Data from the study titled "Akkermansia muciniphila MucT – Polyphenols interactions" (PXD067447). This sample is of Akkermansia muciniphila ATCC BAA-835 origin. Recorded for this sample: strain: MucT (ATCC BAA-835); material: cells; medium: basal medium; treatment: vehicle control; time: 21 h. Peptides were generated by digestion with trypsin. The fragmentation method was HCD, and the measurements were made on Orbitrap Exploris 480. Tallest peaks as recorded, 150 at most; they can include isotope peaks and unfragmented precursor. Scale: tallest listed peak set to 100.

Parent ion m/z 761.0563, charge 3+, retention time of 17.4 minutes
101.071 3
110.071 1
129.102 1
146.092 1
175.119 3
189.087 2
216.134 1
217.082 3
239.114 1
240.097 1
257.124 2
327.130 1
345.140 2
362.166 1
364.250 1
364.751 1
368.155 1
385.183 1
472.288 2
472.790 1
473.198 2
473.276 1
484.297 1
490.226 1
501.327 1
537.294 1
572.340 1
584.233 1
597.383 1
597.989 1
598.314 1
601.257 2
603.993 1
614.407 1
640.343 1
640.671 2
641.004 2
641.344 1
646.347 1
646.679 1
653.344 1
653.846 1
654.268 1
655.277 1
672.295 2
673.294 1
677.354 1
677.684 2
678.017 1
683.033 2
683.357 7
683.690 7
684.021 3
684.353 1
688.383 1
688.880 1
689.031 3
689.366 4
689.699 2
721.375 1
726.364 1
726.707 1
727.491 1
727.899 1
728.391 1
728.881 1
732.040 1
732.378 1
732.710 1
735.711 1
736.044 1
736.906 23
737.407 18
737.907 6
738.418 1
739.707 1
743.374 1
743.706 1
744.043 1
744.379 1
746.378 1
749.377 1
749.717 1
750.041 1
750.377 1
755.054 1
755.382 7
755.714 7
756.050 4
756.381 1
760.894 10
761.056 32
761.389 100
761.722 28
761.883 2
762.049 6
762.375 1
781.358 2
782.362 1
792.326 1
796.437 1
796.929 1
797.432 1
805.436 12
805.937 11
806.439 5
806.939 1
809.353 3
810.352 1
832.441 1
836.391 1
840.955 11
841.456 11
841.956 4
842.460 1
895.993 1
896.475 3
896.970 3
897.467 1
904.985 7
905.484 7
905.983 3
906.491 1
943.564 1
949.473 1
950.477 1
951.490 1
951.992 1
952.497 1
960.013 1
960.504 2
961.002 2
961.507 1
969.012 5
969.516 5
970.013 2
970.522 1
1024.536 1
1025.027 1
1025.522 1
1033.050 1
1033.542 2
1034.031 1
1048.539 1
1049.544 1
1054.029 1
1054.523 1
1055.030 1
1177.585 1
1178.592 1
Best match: SEQQQAHPTTTESELIAVRR - 99%
Mods: none
Theoretical neutral mass: 2280.1458 Da
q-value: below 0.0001
Species: Akkermansia muciniphila
Neutral mass: 2280.147 Da
Stretches of unproven order: T9-E12, S13-E14, A17-R19
Fragment matches: 175.12 is y1 | 501.33 is y4 | 614.41 is y5 | 727.49 is y6 | 364.25 is y6^2+ | 943.56 is y8 | 472.29 is y8^2+ | 688.38 is y12^2+ | 736.91 is y13^2+ | 805.44 is y14^2+ | 840.96 is y15^2+ | 904.99 is y16^2+ | 969.01 is y17^2+ | 646.35 is y17^3+ | 1033.05 is y18^2+ | 689.03 is y18^3+ | 732.04 is y19^3+ | 217.08 is b2 | 345.14 is b3 | 473.20 is b4 | 601.26 is b5 | 672.30 is b6 | 809.35 is b7 | 1054.03 is b19^2+ | 484.30 is y4-17 | 597.38 is y5-17 | 727.90 is y13-18^2+ | 728.39 is y13-17^2+ | 796.44 is y14-18^2+ | 796.93 is y14-17^2+ | 832.44 is y15-17^2+ | 896.48 is y16-17^2+ | 960.01 is y17-18^2+ | 960.50 is y17-17^2+ | 1024.54 is y18-17^2+ | 327.13 is b3-18 | 584.23 is b5-17 | 792.33 is b7-17 | 189.09 is a2 | 781.36 is a7 | 755.05 is prec-18^3+ | 755.38 is prec-17^3+ | 761.06 is prec^3+ | 257.12 is QQ internal | 385.18 is QQQ internal | 101.07 is imm Q | 110.07 is imm H | 364.75 is y6^2+ isotope | 472.79 is y8^2+ isotope | 646.68 is y17^3+ isotope | 673.29 is b6 isotope | 688.88 is y12^2+ isotope | 689.37 is y18^3+ isotope | 689.70 is y18^3+ 2nd isotope | 732.38 is y19^3+ isotope | 732.71 is y19^3+ 2nd isotope | 737.41 is y13^2+ isotope | 737.91 is y13^2+ 2nd isotope | 755.71 is prec-17^3+ isotope | 756.05 is prec-17^3+ 2nd isotope | 756.38 is prec-17^3+ 3rd isotope | 782.36 is a7 isotope | 797.43 is y14-17^2+ isotope | 805.94 is y14^2+ isotope | 806.44 is y14^2+ 2nd isotope | 806.94 is y14^2+ 3rd isotope | 810.35 is b7 isotope | 841.46 is y15^2+ isotope | 841.96 is y15^2+ 2nd isotope | 842.46 is y15^2+ 3rd isotope | 896.97 is y16-17^2+ isotope | 897.47 is y16-17^2+ 2nd isotope | 905.48 is y16^2+ isotope | 905.98 is y16^2+ 2nd isotope | 906.49 is y16^2+ 3rd isotope | 961.00 is y17-17^2+ isotope | 961.51 is y17-17^2+ 2nd isotope | 969.52 is y17^2+ isotope | 970.01 is y17^2+ 2nd isotope | 970.52 is y17^2+ 3rd isotope | 1054.52 is b19^2+ isotope | 1055.03 is b19^2+ 2nd isotope